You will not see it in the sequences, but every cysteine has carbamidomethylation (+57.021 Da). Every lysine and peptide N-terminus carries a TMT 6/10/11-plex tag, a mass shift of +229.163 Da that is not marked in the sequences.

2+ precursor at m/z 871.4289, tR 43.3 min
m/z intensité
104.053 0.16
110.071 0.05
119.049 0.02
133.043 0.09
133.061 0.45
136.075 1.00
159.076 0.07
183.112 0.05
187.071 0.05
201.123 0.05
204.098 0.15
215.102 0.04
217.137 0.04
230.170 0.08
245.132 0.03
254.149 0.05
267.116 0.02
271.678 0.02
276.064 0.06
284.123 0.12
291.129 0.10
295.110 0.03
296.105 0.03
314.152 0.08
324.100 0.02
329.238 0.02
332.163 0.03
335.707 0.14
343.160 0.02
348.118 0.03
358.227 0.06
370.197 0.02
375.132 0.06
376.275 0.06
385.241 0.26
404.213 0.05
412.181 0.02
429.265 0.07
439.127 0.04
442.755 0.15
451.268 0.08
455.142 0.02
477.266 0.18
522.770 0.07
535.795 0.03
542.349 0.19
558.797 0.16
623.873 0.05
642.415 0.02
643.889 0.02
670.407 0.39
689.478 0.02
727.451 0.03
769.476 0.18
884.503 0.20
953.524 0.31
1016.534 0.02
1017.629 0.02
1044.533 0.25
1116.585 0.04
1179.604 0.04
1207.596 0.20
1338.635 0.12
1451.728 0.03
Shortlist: {"QALQVDCYMLSAN": "confident, 99%"}
Modifications: only the fixed ones; Elemental formula: C71[13C]4H121N18[15N]O24S2; Calculated monoisotopic mass: 1740.8378 Da; Precursor error: +3.1 ppm; Bonds covered: 12 of 12; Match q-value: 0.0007; Observed mass: 1740.843 Da; Residues whose order the peaks leave open: none
Fragment ions:
  104.05 imm M
  133.04 imm C(cam)
  133.06 y_1
  136.08 imm Y
  159.08 int SA
  183.11 int LS-H2O
  187.07 y_2-NH3
  201.12 int LS
  204.10 y_2
  215.10 int VD
  217.14 int ML-CO
  230.17 whole tag
  245.13 int ML
  267.12 int YM-CO
  276.06 int DC
  291.13 y_3
  295.11 int YM
  296.11 int CY-CO
  314.15 int MLS-H2O
  324.10 int CY
  332.16 int MLS
  343.16 int QVD
  358.23 b_1
  375.13 int VDC
  404.21 y_4
  429.27 b_2
  439.13 int DCY
  455.14 int CYM
  542.35 b_3
  642.42 a_4
  670.41 b_4
  769.48 b_5
  884.50 b_6
  1016.53 a_7
  1044.53 b_7
  1179.60 a_8
  1207.60 b_8
  1338.64 b_9
  1451.73 b_10

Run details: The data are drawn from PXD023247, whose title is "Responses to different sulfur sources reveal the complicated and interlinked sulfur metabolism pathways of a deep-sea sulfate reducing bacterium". Biological source: Oceanidesulfovibrio marinus. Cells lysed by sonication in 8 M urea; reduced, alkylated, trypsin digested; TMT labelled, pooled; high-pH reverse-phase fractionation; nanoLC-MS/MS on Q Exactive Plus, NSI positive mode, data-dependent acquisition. Experimental condition: run type: fraction series; strain: CS1; material: cells. Enzyme: trypsin. The fragmentation method was HCD, and the measurements were made on Q Exactive Plus.